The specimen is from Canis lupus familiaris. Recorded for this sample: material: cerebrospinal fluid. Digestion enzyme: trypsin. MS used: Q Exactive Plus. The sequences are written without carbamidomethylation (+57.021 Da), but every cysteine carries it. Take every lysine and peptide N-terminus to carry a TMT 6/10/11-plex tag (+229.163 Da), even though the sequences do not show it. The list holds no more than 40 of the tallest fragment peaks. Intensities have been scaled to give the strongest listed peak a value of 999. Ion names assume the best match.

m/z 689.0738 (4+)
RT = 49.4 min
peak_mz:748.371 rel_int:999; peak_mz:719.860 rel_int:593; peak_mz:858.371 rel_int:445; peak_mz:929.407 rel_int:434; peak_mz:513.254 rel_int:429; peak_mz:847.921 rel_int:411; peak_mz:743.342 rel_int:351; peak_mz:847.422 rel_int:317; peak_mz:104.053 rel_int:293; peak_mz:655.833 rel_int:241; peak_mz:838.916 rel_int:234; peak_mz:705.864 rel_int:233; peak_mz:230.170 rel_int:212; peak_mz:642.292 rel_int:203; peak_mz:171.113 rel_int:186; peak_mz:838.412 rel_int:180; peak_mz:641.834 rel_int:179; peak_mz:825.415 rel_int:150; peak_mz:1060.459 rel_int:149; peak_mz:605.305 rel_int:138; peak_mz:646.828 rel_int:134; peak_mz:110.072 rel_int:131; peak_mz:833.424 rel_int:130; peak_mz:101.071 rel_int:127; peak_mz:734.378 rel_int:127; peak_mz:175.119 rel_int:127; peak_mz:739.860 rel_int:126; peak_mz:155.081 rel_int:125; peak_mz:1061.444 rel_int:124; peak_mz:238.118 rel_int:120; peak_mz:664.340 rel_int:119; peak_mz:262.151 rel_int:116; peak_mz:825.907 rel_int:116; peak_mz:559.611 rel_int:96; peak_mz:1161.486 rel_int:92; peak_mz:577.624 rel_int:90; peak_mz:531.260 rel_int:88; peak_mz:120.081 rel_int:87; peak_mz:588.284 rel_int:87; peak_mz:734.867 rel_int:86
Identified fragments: 175.12 is y1, 262.15 is y2, 513.25 is y5, 642.29 is y6, 743.34 is y7, 858.37 is y8, 929.41 is y9, 1161.49 is y11, 605.31 is b10^2, 655.83 is b11^2, 719.86 is b12^2, 748.37 is b13^2, 847.42 is b15^2, 646.83 is b11-H2O^2, 739.86 is b13-NH3^2, 838.41 is b15-H2O^2, 155.08 is int. PG, 101.07 is imm. Q, 104.05 is imm. M, 110.07 is imm. H, 230.17 is cleaved tag, 838.92 is b15-H2O^2+i, 847.92 is b15^2+i
Peptide call: EEARPPGEGGTQGPTMADTEGGHSR
Estimated probability: 0.99
Theoretical neutral mass: 2752.2674 Da
Cleavages seen: 13 of 24